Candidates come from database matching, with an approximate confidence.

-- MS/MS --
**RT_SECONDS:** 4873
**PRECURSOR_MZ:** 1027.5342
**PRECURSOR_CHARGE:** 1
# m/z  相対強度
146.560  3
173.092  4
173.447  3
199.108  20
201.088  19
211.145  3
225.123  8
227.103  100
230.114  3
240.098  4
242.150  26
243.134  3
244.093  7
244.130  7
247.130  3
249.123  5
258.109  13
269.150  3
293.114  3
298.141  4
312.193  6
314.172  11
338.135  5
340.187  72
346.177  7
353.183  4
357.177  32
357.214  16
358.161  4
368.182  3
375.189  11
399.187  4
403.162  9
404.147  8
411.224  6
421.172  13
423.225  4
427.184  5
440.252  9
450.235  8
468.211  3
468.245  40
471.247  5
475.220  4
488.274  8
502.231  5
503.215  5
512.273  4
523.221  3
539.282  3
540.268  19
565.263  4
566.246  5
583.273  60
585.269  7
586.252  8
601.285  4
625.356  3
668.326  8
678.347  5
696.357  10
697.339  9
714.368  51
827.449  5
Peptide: AEIPELQDI (confidence 99%)
Formula: C45H74N10O17; Calculated mass: 1026.5233 Da; Precursor error: +3.5 ppm; Species: Homo sapiens; Neutral mass: 1026.527 Da
Labelled peaks: 173.092 = a2; 201.088 = b2; 247.130 = y2; 314.172 = b3; 340.187 = int EIP; 357.177 = y3-H2O; 375.189 = y3; 411.224 = b4; 468.245 = int PELQ; 471.247 = y4-NH3; 488.274 = y4; 512.273 = a5; 540.268 = b5; 583.273 = int PELQD; 696.357 = y6-H2O; 697.339 = y6-NH3; 714.368 = y6; 827.449 = y7

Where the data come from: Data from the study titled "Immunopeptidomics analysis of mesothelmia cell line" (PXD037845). organism=Homo sapiens. No digest: the peptides were measured without adding a protease. The data come from Orbitrap Fusion.